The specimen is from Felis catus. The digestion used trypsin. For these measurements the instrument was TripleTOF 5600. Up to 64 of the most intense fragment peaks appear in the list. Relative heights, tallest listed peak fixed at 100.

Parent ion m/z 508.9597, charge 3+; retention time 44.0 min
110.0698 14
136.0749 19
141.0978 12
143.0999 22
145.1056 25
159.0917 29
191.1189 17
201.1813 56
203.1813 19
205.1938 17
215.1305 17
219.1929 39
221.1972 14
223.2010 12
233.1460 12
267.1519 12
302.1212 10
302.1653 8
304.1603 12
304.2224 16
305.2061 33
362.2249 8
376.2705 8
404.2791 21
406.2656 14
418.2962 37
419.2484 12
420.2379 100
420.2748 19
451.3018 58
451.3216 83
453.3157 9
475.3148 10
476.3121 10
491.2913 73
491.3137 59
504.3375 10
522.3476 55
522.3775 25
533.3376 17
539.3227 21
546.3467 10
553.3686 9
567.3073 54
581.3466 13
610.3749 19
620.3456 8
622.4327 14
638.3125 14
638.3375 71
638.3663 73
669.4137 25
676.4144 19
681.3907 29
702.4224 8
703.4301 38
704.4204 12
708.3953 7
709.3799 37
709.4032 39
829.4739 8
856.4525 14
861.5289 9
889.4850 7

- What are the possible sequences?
  - [iTRAQ8plex]-DFAAFFAK[iTRAQ8plex] (0.99)

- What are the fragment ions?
    420.2379 b1
  451.3216 y1
  638.3375 b3
  522.3476 y2
  567.3073 b2
  709.3799 b4
  669.4137 y3
  539.3227 a2
  856.4525 b5
  620.3456 b3-H2O

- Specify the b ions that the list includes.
  b1, b2, b3, b4 and b5.

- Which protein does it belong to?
  Exocyst complex component Sec8 (EXOC4, A0ABI7WRG9), residues 425 to 432.

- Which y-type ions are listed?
  y1, y2 and y3.